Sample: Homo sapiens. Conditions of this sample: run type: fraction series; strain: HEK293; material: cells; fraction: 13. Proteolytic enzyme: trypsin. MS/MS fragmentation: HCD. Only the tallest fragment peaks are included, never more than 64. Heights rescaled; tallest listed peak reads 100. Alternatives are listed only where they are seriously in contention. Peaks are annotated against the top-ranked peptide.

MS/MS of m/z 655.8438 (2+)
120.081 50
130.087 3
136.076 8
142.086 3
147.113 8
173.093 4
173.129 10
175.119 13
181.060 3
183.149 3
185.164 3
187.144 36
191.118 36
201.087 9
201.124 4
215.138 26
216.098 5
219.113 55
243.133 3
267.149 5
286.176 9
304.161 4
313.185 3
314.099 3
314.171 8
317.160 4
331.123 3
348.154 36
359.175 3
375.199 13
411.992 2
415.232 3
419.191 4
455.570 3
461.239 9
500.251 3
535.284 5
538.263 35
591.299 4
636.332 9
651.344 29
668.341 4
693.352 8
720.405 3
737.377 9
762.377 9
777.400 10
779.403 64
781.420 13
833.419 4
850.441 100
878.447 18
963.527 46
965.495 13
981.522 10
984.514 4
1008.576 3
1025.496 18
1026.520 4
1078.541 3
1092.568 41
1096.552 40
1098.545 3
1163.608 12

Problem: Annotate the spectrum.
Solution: 175.119 = y1 +R, 304.161 = y2 +Q[Deamidated], 375.199 = y3 +A, 538.263 = y4 +Y, 651.344 = y5 +I, 779.403 = y6 +Q, 850.441 = y7 +A, 963.527 = y8 +L, 1092.568 = y9 +E, 1163.608 = y10 +A, 219.113 = b2 +FA, 348.154 = b3 +E, 461.239 = b4 +L, 762.377 = y6-NH3, 833.419 = y7-NH3, 191.118 = a2, 173.093 = int AE-CO, 201.087 = int AE, 215.138 = int EL-CO, 243.133 = int EL, 313.185 = int LAQ, 314.171 = int AEL, 120.081 = imm F, 136.076 = imm Y

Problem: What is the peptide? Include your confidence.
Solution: FAELAQIYAQ[Deamidated]R (99%)

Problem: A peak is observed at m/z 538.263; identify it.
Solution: m/z 538.263: y4, the last 4 residues (YAQR), charge 1+.